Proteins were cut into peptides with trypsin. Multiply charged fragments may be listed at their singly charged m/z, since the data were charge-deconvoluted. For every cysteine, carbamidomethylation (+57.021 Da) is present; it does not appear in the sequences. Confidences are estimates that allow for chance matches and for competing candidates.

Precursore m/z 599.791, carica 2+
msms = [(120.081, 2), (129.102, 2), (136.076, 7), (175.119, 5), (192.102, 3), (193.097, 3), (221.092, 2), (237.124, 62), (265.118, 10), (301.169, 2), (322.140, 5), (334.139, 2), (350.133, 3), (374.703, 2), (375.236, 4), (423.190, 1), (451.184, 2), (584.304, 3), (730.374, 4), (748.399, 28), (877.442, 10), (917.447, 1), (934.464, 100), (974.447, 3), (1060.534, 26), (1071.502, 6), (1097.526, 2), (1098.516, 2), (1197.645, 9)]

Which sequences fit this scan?
1. TYGEFPETVR [confident]

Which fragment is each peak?
120.081 -> imm. F; 136.076 -> imm. Y; 175.119 -> y1; 193.097 -> internal YG-CO; 221.092 -> internal YG; 237.124 -> a2; 265.118 -> b2; 301.169 -> y5 2+; 322.140 -> b3; 334.139 -> internal GEF; 350.133 -> internal YGE; 374.703 -> y6 2+; 375.236 -> y3; 423.190 -> a4; 451.184 -> b4; 584.304 -> y5-NH3; 748.399 -> y6; 877.442 -> y7; 934.464 -> y8; 1097.526 -> y9

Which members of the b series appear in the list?
b2, b3 and b4.

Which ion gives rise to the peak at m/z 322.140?
The peak at m/z 322.140 is assigned to b3, which represents the first 3 residues (TYG), charge 1+.

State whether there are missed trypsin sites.
Missed sites: 0.